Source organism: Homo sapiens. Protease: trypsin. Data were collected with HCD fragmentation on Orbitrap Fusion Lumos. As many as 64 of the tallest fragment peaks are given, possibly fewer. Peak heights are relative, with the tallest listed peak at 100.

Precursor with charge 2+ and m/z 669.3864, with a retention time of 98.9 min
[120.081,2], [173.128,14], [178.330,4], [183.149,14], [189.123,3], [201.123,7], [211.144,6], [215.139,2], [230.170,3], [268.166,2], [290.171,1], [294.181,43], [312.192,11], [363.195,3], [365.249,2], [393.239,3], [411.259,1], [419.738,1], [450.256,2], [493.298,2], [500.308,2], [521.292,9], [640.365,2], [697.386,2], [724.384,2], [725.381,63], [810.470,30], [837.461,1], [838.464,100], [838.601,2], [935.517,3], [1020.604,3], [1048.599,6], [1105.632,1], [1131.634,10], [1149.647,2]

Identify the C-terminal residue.
Alanine (A).

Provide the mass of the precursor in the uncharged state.
Computed: 1336.758 Da. Method: (m/z − 1.00728) × 2.

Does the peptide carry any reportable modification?
Yes. Mods: a TMT 6/10/11-plex tag on the N-terminus.

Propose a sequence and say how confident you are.
(+229.16)-YGAFGLPITVA
How sure: 99%

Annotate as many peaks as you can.
ion	m/z
y2	189.123
y3	290.171
y5	500.308
b2	450.256
b3	521.292
b5	725.381
b6	838.464
b7	935.517
b8	1048.599
b9	1149.647
b9-H2O	1131.634
a3	493.298
a5	697.386
a6	810.470
a8	1020.604
TV-CO internal	173.128
LP-CO internal	183.149
TV internal	201.123
LP internal	211.144
IT internal	215.139
GLP internal	268.166
PIT-H2O internal	294.181
PIT internal	312.192
PITV internal	411.259
imm F	120.081
cleaved tag	230.170

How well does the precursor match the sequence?
Calculated m/z: 669.3870; error: -0.8 ppm.

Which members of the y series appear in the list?
y2, y3 and y5.